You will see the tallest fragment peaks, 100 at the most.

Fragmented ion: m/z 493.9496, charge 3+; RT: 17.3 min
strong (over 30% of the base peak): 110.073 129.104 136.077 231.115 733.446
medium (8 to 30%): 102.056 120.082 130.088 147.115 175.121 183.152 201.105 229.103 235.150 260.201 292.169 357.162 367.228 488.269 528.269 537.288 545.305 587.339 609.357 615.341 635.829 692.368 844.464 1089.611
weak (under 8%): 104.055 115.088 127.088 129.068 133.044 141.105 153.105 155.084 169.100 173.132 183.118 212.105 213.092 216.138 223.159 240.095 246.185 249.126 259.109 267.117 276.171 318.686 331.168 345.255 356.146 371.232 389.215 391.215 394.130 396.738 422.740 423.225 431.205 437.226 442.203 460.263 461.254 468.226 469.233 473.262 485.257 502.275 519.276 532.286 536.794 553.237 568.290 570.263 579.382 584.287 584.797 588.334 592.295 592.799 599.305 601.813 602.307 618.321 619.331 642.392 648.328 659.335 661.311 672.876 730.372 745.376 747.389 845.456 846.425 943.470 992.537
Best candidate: VYKPMQPGPHVVK
Confidence: 99%
Other possibilities: none close
Modifications: none | Theoretical neutral mass: 1478.8068 Da | Share of listed intensity explained: 48% | Cleavages seen: 8 of 12 | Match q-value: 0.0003 | Protein: Filamin-B (FLNB, O75369) | Observed mass: 1478.827 Da
Assignments:
104.055 → Imm-M
110.073 → Imm-H
129.104 → y1-H2O+
130.088 → y1-NH3+
136.077 → Imm-Y
147.115 → y1+
173.132 → y3++
235.150 → a2+
246.185 → y2+
345.255 → y3+
357.162 → internal PMQ
367.228 → y7++
391.215 → internal GPHV
422.740 → y8-NH3++
488.269 → precursor-NH3+++
536.794 → y10-NH3++
545.305 → y10++
568.290 → b10++
587.339 → internal PGPHVV
602.307 → b5-NH3+
609.357 → y11++
619.331 → b5+
730.372 → b6-NH3+
733.446 → y7+
747.389 → b6+
844.464 → y8-NH3+
992.537 → y9+
1089.611 → y10+

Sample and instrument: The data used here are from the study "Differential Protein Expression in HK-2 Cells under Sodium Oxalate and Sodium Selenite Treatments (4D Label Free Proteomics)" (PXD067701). The sample was sourced from Homo sapiens. Experimental condition: strain: HK-2; material: cells. Cleaved with trypsin. MS2 spectra: HCD, acquired on Q Exactive.